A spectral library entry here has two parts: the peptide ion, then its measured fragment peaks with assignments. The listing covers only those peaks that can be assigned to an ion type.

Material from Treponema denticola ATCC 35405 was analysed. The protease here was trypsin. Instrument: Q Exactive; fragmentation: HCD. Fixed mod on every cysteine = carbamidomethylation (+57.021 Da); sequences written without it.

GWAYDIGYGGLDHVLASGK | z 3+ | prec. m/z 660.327
129.1025 | 889 y1-H2O+
130.0863 | 197 y1-NH3+
136.0759 | 1000 imm(Y)
147.1131 | 280 y1+
157.1339 | 175 int(LA-CO)
159.0917 | 242 imm(W)
185.1292 | 93 int(LA)
201.1236 | 360 int(DI-CO)
204.1343 | 152 y2+
207.1131 | 241 int(AY-CO)
216.1136 | 646 a2+
229.1180 | 136 int(DI)
235.1069 | 161 int(AY)
244.1085 | 812 b2+
279.0976 | 186 int(YD)
286.1402 | 93 int(DIG)
291.1666 | 215 y3+
315.1440 | 138 b3+
350.1349 | 259 int(AYD)
362.2036 | 142 y4+
475.2875 | 161 y5+
527.2908 | 92 y11++
574.3569 | 100 y6+
579.2900 | 131 y17+++
637.3362 | 96 y13++
711.4158 | 109 y7+
1053.5692 | 156 y11+
1273.6553 | 103 y13+
Probability: 99%